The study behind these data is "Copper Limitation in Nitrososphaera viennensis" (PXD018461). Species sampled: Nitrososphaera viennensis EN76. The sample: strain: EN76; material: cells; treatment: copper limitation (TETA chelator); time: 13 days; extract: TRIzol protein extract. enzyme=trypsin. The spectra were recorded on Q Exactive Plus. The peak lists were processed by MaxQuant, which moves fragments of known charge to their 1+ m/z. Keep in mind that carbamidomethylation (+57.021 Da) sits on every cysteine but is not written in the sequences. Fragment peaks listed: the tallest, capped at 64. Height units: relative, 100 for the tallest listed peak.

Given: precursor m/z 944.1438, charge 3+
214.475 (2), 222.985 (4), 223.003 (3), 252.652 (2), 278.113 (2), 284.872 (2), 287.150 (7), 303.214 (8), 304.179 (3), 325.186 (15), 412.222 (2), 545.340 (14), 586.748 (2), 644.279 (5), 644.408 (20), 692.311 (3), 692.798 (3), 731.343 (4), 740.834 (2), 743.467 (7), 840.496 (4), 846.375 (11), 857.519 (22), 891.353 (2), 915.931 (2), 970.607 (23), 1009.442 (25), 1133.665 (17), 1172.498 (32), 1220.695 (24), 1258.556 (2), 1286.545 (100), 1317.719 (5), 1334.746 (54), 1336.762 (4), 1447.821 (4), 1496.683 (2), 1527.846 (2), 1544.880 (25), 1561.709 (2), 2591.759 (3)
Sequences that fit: {"FRPNTDDYYNPLNSYLNVVLERK": 0.99}
Modifications: none; Monoisotopic mass: 2829.4086 Da; Explained intensity: 93%; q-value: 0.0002; Protein: Protein SirB1 N-terminal domain-containing protein (NVIE_002410, A0A060HMN0); Organism: Nitrososphaera viennensis; Measured neutral mass: 2829.410 Da; Residues whose order the peaks leave open: F1-R2, P3-D6, L20-E21, R22-K23
Fragment matches: b10 = 1286.545 | y11 = 1334.746 | b9 = 1172.498 | b8 = 1009.442 | y13 = 1544.880 | y10 = 1220.695 | y8 = 970.607 | y7 = 857.519 | y5 = 644.408 | y9 = 1133.665 | internal NPL = 325.186 | y4 = 545.340 | b7 = 846.375 | y2 = 303.214 | b2-NH3 = 287.150 | y6 = 743.467 | y11-NH3 = 1317.719 | y7-NH3 = 840.496 | b6 = 731.343 | y12 = 1447.821 | b2 = 304.179 | b11(2+) = 692.311 | b12 = 1496.683 | y13-NH3 = 1527.846 | internal YN = 278.113 | internal PLNS = 412.222 | a10 = 1258.556 | b9(2+) = 586.748